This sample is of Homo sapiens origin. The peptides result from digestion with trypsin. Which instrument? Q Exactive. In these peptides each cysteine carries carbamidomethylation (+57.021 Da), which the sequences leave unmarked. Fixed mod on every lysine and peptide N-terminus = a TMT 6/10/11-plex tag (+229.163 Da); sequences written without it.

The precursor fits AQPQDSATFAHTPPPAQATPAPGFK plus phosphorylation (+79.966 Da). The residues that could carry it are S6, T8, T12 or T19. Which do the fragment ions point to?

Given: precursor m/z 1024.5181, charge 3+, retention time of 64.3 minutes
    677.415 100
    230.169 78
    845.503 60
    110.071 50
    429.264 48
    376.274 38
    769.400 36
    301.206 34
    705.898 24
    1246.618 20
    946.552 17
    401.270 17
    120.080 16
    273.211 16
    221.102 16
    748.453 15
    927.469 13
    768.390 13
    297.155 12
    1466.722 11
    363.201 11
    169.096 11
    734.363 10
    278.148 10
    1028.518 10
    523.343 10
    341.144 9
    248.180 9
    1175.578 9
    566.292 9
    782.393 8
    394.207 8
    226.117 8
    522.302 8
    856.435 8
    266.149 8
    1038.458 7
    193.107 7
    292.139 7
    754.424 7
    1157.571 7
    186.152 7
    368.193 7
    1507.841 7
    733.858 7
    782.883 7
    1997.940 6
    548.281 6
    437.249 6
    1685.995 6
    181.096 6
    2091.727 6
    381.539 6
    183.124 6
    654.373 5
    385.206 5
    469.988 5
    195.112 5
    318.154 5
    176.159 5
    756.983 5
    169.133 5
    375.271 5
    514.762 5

site: T12 | peptide: AQPQDSATFAHT[+79.9663]PPPAQATPAPGFK. T12 fits b8 at 1028.518 and b9 at 1175.578; the alternative, T8, fails to. T12 fits b7 at 927.469, b8 at 1028.518 and b9 at 1175.578; the alternative, S6, fails to. Evidence: y12++ at 705.898, y13++ at 754.424 and y7 at 946.552. Fits T12. Does not fit T19.

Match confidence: almost certain
Labelled peaks:
| m/z | ion |
|---|---|
| 110.07 | imm(H) |
| 120.08 | imm(F) |
| 169.10 | internal-PA |
| 195.11 | internal-PP |
| 226.12 | internal-QP |
| 230.17 | tag ion |
| 266.15 | internal-PPA |
| 273.21 | a1 |
| 297.16 | internal-PAQ |
| 301.21 | b1 |
| 341.14 | internal-PQD |
| 363.20 | internal-PPPA |
| 368.19 | internal-PAQA |
| 376.27 | y1 |
| 394.21 | internal-PPAQ |
| 401.27 | a2 |
| 429.26 | b2 |
| 523.34 | y2 |
| 566.29 | internal-PPAQAT |
| 654.37 | b4 |
| 677.42 | y4 |
| 705.90 | y12++ |
| 733.86 | b12-H3PO4++ |
| 734.36 | b12-H3PO4++ M+1 |
| 748.45 | y5 |
| 754.42 | y13++ |
| 769.40 | b5 |
| 782.39 | b13-H3PO4++ |
| 845.50 | y6 |
| 856.44 | b6 |
| 927.47 | b7 |
| 946.55 | y7 |
| 1028.52 | b8 |
| 1157.57 | b9-H2O |
| 1175.58 | b9 |
| 1246.62 | b10 |
| 1466.72 | b12-H3PO4 |
| 1507.84 | y13 |